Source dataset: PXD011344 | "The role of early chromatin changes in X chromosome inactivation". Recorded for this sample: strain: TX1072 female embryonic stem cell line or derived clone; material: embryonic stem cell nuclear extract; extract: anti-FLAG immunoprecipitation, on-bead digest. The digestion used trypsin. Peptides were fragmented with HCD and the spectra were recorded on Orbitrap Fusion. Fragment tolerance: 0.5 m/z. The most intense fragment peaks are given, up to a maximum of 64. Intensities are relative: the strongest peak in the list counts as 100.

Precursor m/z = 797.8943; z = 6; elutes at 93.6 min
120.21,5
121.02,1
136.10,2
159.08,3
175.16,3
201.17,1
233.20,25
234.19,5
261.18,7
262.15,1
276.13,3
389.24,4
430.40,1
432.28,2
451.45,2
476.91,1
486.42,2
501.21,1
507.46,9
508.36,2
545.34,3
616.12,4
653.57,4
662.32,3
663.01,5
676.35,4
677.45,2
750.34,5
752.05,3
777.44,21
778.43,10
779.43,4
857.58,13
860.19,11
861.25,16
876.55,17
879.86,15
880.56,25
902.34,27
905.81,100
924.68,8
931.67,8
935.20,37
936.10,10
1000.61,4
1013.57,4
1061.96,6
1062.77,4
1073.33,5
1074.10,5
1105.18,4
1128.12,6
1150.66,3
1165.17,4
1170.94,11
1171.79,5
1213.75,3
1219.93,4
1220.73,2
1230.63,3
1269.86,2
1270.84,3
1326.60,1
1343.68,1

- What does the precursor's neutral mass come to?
  4781.322 Da, calculated as (m/z − 1.00728) × 6.

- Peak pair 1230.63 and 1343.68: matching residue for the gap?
  The gap amounts to 113.05; the matching residue is leucine or isoleucine (L/I) at residue mass 113.08.

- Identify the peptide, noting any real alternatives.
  {"LFQLNREVDDLEQWIAEREVVAGSHELGQDYEHVTMLQER": "98%"}

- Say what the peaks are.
  175.16 y1+
432.28 y3+
545.34 y4+
676.35 y5+
777.44 y6+
876.55 y7+
1013.57 y8+
507.46 y8++
653.57 y10++
860.19 y14++
924.68 y15++
261.18 b2+
389.24 b3+
1000.61 b8+
1230.63 b10+
1343.68 b11+
1213.75 b10-NH3+
233.20 a2+
879.86 b22-H2O+++ or b22-NH3+++
120.21 imm. F
136.10 imm. Y
159.08 imm. W
677.45 y5+ isotope
778.43 y6+ isotope

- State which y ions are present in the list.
  y1, y3, y4, y5, y6, y7, y8, y10, y14 and y15.

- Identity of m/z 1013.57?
  m/z 1013.57 represents y8+, namely the last 8 residues (HVTMLQER), charge 1+.

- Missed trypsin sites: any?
  Yes: after R6 and R18 (2 in all).

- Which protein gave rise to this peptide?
  Spectrin beta chain, non-erythrocytic 1 (Sptbn1, Q62261), residues 1700 to 1739.